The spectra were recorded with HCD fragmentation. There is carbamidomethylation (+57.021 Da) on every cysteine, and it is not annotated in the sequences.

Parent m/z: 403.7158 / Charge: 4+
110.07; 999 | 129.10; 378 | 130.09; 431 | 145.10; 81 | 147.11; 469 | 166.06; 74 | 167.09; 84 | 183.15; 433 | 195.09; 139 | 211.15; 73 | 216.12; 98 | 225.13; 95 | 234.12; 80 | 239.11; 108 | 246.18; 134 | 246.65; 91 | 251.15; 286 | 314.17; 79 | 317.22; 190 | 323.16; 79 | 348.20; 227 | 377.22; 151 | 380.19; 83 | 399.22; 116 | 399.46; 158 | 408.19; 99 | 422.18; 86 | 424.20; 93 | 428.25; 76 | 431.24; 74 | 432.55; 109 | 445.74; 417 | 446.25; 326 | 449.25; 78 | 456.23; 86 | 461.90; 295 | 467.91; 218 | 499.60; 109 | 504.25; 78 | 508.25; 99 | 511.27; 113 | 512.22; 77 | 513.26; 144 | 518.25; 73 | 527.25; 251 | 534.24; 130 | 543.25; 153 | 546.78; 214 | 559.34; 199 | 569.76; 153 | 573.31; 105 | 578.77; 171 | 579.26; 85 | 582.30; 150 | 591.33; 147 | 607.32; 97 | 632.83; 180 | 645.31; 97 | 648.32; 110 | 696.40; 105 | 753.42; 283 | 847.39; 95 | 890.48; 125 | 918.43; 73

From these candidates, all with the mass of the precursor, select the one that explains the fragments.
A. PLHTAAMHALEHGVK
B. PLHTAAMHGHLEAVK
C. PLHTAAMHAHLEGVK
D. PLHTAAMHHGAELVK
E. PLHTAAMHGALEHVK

Best fit: B
Tally of matched b and y ions: 17 for A, 23 for B, 17 for C, 19 for D and 18 for E.

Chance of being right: 0.99
Fragment assignments: immonium H = 110.07 | y1 = 147.11 | a2 = 183.15 | y1-NH3 = 130.09 | y8²⁺ = 445.74 | y1-H2O = 129.10 | internal LH = 251.15 | y7 = 753.42 | b10²⁺ = 527.25 | b3 = 348.20 | y13³⁺ = 467.91 | y10²⁺ = 546.78 | y5 = 559.34 | y3 = 317.22 | y12²⁺ = 632.83 | precursor-NH3⁴⁺ = 399.46 | y7²⁺ = 377.22 | y11²⁺ = 582.30 | b6 = 591.33 | internal HG = 195.09 | y2 = 246.18 | y8 = 890.48 | y9²⁺ = 511.27 | b12²⁺ = 648.32 | b12³⁺ = 432.55 | internal HT = 239.11 | b6-H2O = 573.31 | y6 = 696.40 | b4-H2O²⁺ = 216.12 | b4²⁺ = 225.13 | b13³⁺ = 456.23 | internal HG-CO = 167.09 | internal HLE = 380.19 | internal LEA = 314.17 | b4 = 449.25 | y4-H2O = 428.25 | b4-H2O = 431.24 | b10-H2O²⁺ = 518.25 | b2 = 211.15